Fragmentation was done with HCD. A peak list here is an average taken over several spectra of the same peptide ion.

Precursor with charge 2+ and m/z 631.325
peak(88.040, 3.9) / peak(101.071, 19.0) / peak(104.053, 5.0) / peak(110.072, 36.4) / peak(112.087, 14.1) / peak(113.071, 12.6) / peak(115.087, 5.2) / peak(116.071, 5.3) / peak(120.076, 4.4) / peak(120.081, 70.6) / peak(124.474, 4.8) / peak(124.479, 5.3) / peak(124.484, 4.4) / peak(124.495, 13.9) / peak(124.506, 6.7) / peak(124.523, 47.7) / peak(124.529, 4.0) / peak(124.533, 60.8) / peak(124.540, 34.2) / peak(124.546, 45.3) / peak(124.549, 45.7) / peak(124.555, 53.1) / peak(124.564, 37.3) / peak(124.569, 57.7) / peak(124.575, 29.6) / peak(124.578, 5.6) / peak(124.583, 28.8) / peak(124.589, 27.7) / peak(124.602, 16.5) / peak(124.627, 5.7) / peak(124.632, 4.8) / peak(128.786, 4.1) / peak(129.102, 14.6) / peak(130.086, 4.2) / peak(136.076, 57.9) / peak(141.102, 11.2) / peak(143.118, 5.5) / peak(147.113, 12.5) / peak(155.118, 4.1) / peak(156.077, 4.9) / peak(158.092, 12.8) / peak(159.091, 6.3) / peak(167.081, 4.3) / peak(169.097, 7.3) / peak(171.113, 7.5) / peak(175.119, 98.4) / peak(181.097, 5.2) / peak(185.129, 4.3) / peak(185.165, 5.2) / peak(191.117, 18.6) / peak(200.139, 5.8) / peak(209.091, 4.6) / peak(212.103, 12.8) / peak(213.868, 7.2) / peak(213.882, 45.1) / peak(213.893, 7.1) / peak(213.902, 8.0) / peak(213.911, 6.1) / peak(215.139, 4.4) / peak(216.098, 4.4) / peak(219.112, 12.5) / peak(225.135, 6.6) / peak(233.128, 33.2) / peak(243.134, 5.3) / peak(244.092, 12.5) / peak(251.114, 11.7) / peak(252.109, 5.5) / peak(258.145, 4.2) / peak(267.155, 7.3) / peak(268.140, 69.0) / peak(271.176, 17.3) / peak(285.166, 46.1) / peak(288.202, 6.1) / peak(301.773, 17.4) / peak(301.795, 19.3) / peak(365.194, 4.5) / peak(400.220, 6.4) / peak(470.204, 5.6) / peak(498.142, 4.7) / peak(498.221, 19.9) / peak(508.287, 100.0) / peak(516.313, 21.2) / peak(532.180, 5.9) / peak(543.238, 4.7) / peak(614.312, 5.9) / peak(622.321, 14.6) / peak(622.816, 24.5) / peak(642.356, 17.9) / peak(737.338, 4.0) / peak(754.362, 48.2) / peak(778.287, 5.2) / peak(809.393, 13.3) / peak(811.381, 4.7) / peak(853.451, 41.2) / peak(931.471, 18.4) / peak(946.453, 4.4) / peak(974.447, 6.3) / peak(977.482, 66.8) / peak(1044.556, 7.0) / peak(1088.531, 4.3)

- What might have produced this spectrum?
  QRPAWDGYLR 99%

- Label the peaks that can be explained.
  88.040 immonium D | 101.071 a1 | 112.087 immonium R-NH3 | 136.076 immonium Y | 158.092 y1-NH3 | 159.091 immonium W | 175.119 y1 | 267.155 b2-H2O | 268.140 b2-NH3 | 271.176 y2-NH3 | 285.166 b2 | 288.202 y2 | 365.194 b3-NH3 | 470.204 internal PAWD | 508.287 y4 | 622.321 prec-H2O(2+) | 622.816 prec-NH3(2+) | 737.338 b6-NH3 | 754.362 b6 | 809.393 y6 | 811.381 b7 | 946.453 a8 | 974.447 b8 | 977.482 y8

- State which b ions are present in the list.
  b2, b6, b7 and b8.

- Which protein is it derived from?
  Trehalose-6-phosphate synthase (otsA, P31677), residues 99 to 108.

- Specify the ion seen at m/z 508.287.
  The m/z 508.287 peak is y4, meaning the last 4 residues (GYLR), charge 1+.

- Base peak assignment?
  The ion observed at m/z 508.287 is y4. It represents the last 4 residues (GYLR), charge 1+.